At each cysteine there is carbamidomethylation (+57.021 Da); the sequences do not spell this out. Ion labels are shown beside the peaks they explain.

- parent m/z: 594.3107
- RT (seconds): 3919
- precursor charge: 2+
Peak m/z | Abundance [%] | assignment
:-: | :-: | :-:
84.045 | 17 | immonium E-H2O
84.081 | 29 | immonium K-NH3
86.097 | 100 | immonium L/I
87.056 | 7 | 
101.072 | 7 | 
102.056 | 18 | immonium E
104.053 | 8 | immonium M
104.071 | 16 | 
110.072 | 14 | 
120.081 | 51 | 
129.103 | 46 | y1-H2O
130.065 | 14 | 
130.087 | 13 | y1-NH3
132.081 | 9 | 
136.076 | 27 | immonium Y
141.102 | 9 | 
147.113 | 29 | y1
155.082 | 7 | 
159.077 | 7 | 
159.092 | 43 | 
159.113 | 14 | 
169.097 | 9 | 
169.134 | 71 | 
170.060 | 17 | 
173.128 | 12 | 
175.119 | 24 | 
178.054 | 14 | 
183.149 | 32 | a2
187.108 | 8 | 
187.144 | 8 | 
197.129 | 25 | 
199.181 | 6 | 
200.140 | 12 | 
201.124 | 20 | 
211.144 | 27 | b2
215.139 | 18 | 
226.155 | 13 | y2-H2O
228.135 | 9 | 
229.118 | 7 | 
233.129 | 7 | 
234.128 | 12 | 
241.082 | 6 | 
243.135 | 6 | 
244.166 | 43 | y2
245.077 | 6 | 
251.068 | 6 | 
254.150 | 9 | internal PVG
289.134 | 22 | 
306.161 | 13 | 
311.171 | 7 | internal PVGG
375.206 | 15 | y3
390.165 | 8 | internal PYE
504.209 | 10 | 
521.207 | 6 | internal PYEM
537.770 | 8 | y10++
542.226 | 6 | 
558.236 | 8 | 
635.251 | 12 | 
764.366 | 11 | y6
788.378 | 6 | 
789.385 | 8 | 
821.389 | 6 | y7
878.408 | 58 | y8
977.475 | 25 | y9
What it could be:
#1 LPVGGPYEMPK, very strong
Calculated monoisotopic mass: 1186.6056 Da
Precursor mass error: +1.0 ppm
Share of listed intensity explained: 49%
Bonds covered: 8 of 10
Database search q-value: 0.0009
Neutral mass: 1186.607 Da
Stretches of unproven order: P6-E8

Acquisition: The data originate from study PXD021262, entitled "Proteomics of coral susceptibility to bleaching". The sample: organism: Montipora capitata; material: coral tissue and skeletal matrix. The sample was digested using trypsin. The instrument was Q Exactive, and the fragmentation method was HCD.